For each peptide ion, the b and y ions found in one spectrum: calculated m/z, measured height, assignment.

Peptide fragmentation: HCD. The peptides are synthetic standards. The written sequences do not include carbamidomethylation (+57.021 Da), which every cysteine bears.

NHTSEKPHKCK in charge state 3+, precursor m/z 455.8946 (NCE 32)
147.1128, int 31 y1
252.1091, int 100 b2
286.6523, int 9 y4++
307.1435, int 36 y2
335.1787, int 50 y5++
353.1568, int 12 b3
399.2262, int 14 y6++
435.2384, int 33 y3
440.1888, int 9 b4
463.7475, int 5 y7++
507.2635, int 30 y8++
530.2701, int 5 b9++
557.7873, int 79 y9++
569.2314, int 9 b5
572.2973, int 35 y4
626.3168, int 5 y10++
669.3501, int 70 y5
697.3264, int 3 b6
797.4451, int 10 y6
926.4877, int 5 y7

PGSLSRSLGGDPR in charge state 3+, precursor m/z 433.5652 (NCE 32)
155.0815, int 9 b2
175.1190, int 11 y1
242.1135, int 5 b3
272.1717, int 100 y2
299.6690, int 1 b6++
343.1850, int 1 b7++
355.1976, int 1 b4
399.7271, int 2 b8++
442.2296, int 1 b5
501.2416, int 2 y5
514.2620, int 17 b11++
529.2911, int 1 y10++
572.8071, int 1 y11++
601.3178, int 4 y12++
685.3628, int 1 b7

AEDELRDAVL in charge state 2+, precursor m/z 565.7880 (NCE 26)
132.1019, int 35 y1
201.0870, int 29 b2
231.1703, int 14 y2
316.1139, int 8 b3
357.6745, int 1 b6++
415.1880, int 8 b7++
445.1565, int 4 b4
450.7065, int 34 b8++
465.7482, int 1 y8++
500.2407, int 7 b9++
558.2406, int 1 b5
573.3355, int 10 y5
686.4196, int 13 y6
714.3417, int 6 b6
815.4622, int 10 y7
829.3687, int 11 b7
900.4058, int 100 b8
930.4891, int 62 y8
999.4742, int 73 b9
1059.5317, int 2 y9

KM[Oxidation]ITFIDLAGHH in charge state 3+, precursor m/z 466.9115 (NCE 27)
156.0768, int 64 y1
211.1008, int 5 y4++
245.6383, int 1 b4++
267.6428, int 15 y5++
276.1376, int 2 b2
293.1357, int 6 y2
325.1562, int 12 y6++
350.1571, int 35 y3
375.7146, int 3 b6++
381.6983, int 6 y7++
389.2217, int 7 b3
421.1942, int 74 y4
433.2280, int 8 b7++
455.2325, int 3 y8++
489.7701, int 3 b8++
490.2694, int 18 b4
534.2783, int 31 y5
622.3288, int 6 b11++
637.3378, int 100 b5
649.3052, int 76 y6
750.4219, int 12 b6
762.3893, int 6 y7
865.4488, int 48 b7
978.5328, int 4 b8

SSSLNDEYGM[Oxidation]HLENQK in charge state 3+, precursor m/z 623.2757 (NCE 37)
147.1128, int 100 y1
175.0713, int 67 b2
195.1108, int 6 y3++
262.1034, int 25 b3
275.1714, int 25 y2
384.7036, int 11 y6++
389.2143, int 32 y3
486.7320, int 20 y8++
518.2569, int 47 y4
568.2637, int 23 y9++
631.3409, int 35 y5
690.2985, int 10 y11++
747.3199, int 26 y12++
768.3999, int 46 y6
1135.5200, int 22 y9

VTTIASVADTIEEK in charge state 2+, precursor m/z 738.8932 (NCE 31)
147.1128, int 19 y1
201.1234, int 38 b2
276.1554, int 8 y2
302.1711, int 9 b3
405.1980, int 11 y3
415.2551, int 7 b4
486.2922, int 3 b5
518.2820, int 7 y4
573.3243, int 8 b6
619.3297, int 15 y5
734.3567, int 20 y6
805.3938, int 54 y7
904.4622, int 25 y8
991.4942, int 76 y9
1062.5314, int 100 y10
1175.6154, int 18 y11
1276.6631, int 21 y12

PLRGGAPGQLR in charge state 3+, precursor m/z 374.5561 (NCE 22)
175.1190, int 3 y1
184.1263, int 1 b3++
208.6344, int 1 y3++
211.1441, int 1 b2
212.6370, int 1 b4++
241.1477, int 2 b5++
276.6663, int 20 b6++
285.6715, int 100 y5++
288.2030, int 5 y2
321.1901, int 1 y6++
325.1927, int 8 b7++
353.7034, int 6 b8++
367.2452, int 1 b3
416.2616, int 7 y3
417.7327, int 3 b9++
456.2621, int 9 y9++
473.2831, int 32 y4
481.2881, int 3 b5
512.8041, int 29 y10++
552.3253, int 63 b6
570.3358, int 24 y5
706.3995, int 2 b8
834.4581, int 1 b9

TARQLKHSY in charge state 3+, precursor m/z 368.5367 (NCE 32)
173.0921, int 11 b2
182.0812, int 100 y1
229.1295, int 8 b4++
269.1132, int 44 y2
329.1932, int 31 b3
406.1721, int 22 y3
418.2485, int 10 b7++
457.2518, int 19 b4
461.7645, int 21 b8++
466.2591, int 11 y7++
501.7776, int 18 y8++
570.3358, int 19 b5
698.4308, int 50 b6

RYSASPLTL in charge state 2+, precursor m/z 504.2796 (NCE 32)
132.1019, int 41 y1
233.1496, int 58 y2
283.1401, int 2 b5++
331.6665, int 8 b6++
388.2085, int 2 b7++
438.7323, int 18 b8++
443.2864, int 4 y4
478.2408, int 8 b4
565.2729, int 100 b5
662.3256, int 5 b6
775.4097, int 98 b7
876.4574, int 24 b8

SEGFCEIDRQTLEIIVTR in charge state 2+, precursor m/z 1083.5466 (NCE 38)
175.1190, int 71 y1
217.0819, int 23 b2
274.1034, int 30 b3
276.1666, int 15 y2
375.2350, int 16 y3
601.4032, int 48 y5
614.8723, int 100 y10++
728.9277, int 18 y12++
783.3486, int 15 b13++
843.5298, int 12 y7
944.5775, int 15 y8
975.5093, int 41 y16++
1072.6361, int 19 y9
1565.6901, int 43 b13
1678.7742, int 17 b14

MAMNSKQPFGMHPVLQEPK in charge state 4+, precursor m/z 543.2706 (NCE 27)
147.1128, int 10 y1
203.0849, int 23 b2
244.1656, int 28 y2
334.1254, int 3 b3
396.1806, int 6 b7++
405.7396, int 17 y7++
460.5762, int 13 y12+++
474.2691, int 7 y8++
568.3000, int 11 y10++
574.9714, int 4 y15+++
612.9857, int 23 y16+++
614.3508, int 7 y5
641.8343, int 9 y11++
656.6658, int 75 y17+++
663.2953, int 6 b6
675.3232, int 14 b18+++
680.3449, int 100 y18+++
690.3607, int 53 y12++
754.3900, int 7 y13++
791.3539, int 6 b7
810.4720, int 21 y7
861.9534, int 5 y15++